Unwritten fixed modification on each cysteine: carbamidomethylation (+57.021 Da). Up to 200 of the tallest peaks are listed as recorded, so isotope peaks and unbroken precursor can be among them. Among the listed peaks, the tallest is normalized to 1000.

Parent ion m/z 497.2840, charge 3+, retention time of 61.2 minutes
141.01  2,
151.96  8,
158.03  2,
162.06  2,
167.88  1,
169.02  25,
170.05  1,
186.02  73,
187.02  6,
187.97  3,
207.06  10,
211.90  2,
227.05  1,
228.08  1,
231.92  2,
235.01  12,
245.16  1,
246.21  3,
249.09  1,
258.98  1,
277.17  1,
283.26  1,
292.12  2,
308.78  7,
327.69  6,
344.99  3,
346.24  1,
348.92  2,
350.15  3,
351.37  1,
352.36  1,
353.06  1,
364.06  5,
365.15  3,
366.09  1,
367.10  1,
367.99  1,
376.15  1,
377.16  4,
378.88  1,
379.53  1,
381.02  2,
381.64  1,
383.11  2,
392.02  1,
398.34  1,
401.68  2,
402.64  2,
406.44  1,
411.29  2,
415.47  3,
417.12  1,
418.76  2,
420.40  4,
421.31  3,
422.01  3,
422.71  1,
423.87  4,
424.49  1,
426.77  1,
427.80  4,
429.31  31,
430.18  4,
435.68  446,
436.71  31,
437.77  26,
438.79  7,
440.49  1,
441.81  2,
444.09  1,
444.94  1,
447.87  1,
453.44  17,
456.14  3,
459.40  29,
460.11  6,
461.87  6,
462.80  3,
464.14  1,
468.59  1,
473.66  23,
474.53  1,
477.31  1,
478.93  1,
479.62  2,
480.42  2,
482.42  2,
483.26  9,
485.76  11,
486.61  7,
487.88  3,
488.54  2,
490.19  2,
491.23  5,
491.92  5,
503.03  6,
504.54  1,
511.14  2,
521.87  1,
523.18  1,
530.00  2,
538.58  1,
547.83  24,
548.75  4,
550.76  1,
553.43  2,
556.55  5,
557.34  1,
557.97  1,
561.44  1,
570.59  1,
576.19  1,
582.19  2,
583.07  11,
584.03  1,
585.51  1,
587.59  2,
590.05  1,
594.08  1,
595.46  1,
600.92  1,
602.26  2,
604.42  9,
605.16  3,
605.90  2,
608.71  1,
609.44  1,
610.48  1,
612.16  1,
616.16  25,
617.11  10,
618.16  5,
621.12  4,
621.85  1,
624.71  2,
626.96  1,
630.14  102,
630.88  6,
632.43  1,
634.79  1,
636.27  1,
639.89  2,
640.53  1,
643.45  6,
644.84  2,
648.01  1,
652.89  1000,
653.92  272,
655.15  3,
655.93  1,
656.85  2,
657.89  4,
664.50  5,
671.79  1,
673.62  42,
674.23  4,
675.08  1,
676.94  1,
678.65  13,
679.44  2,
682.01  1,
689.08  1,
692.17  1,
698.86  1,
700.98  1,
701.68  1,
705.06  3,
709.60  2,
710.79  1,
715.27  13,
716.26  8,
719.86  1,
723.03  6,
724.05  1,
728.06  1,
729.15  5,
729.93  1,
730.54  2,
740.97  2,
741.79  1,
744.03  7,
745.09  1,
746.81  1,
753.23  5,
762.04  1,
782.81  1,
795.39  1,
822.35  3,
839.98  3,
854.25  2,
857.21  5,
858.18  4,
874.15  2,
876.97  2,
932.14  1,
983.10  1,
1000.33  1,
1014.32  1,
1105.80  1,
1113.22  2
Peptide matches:
  ANPIDHLLLENLK	strong
Modified residues: none | Theoretical neutral mass: 1488.8300 Da | Error: +0.1 ppm | Intensity explained: 64% | Cleavages seen: 3 of 12 | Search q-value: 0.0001 | Residues the ladder does not order: P3-I4, D5-K13
Explained peaks: {"547.83": "y9(2+)", "652.89": "y11(2+)", "435.68": "y11(3+)", "473.66": "y12(3+)", "186.02": "b2", "169.02": "b2-17", "630.14": "b6-18"}

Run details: Enzyme: trypsin. Ions fragmented via CID. Fragment m/z values are accurate only to about 0.5.